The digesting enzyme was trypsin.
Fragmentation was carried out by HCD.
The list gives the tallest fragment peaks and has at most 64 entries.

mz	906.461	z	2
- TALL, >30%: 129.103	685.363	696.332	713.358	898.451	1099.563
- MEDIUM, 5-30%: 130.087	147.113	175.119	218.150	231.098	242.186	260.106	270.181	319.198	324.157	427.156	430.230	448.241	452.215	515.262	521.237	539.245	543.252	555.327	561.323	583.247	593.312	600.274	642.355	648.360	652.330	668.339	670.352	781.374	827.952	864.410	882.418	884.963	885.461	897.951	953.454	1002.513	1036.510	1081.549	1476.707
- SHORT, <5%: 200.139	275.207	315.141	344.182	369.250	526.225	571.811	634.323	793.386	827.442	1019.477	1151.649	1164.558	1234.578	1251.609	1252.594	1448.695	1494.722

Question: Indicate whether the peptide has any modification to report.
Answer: Yes. Modification list: carbamylation on the N-terminus.

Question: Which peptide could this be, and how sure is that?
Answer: (carb)-DREVGIPPEQSLETAK
Confidence: near certain

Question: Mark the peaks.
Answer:
y1	147.113
y2	218.150
y3	319.198
y4	448.241
y5	561.323
y6	648.360
y9	1002.513
y10	1099.563
y15(2+)	827.442
b2	315.141
b4	543.252
b5	600.274
b6	713.358
b9	1036.510
b10	1164.558
b11	1251.609
y1-H2O	129.103
y1-NH3	130.087
y2-H2O	200.139
y4-H2O	430.230
y10-H2O	1081.549
b3-NH3	427.156
b4-NH3	526.225
b5-NH3	583.247
b6-NH3	696.332
b7-NH3	793.386
b9-NH3	1019.477
b11-NH3	1234.578
b13-NH3	1476.707
a6	685.363
parent-NH3(2+)	897.951
internal ET	231.098
internal VGI	270.181
internal PPE	324.157
internal LET	344.182
internal PPEQ	452.215
internal PPEQS	539.245
internal PPEQSL	652.330
parent-NH3(2+) isotope	898.451

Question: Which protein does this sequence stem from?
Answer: Actin-related protein 3 (ACTR3, P61158), residues 210 to 225.